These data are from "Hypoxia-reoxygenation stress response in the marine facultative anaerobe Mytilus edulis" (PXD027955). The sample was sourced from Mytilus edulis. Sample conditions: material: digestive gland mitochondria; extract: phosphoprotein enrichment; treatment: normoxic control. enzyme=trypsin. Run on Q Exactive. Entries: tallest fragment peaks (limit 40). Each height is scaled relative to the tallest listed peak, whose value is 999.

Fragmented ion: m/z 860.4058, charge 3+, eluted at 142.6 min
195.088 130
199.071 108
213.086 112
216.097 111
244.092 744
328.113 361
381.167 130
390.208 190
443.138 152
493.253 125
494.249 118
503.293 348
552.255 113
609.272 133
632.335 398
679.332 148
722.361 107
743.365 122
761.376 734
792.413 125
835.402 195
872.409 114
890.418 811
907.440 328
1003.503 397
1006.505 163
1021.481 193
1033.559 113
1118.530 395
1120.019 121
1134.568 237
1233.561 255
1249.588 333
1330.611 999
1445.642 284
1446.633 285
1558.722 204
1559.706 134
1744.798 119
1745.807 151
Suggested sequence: N[+0.9840]GAVGQLGHWIDPDDLEEELNTR (95%)
Chemical formula: C110H167N31O41
Precursor error: +0.8 ppm
Explained intensity: 86%
Taxon: Mytilus edulis
Measured neutral mass: 2578.196 Da
Stretches of unproven order: N1-A3, V4-H9, N21-R23
Labelled peaks: y3 +NTR (390.21); y4 +L (503.29); y5 +E (632.34); y6 +E (761.38); y7 +E (890.42); y8 +L (1003.50); y9 +D (1118.53); y10 +D (1233.56); y11 +P (1330.61); y12 +D (1445.64); y13 +I (1558.72); y14 +W (1744.80); b3 +N[+0.9840]GA (244.09); b9 (835.40); b10 +W (1021.48); b11 +I (1134.57); b12 +D (1249.59); y6-18 (743.37); y7-18 (872.41); y8-18^2+ (493.25); a3 (216.10); internal-GH (195.09); internal-DP (213.09); internal-DPD (328.11); internal-GHW (381.17); internal-DPDD (443.14); internal-LGHW (494.25); internal-HWID (552.26); y12 isotope (1446.63); y14 isotope (1745.81)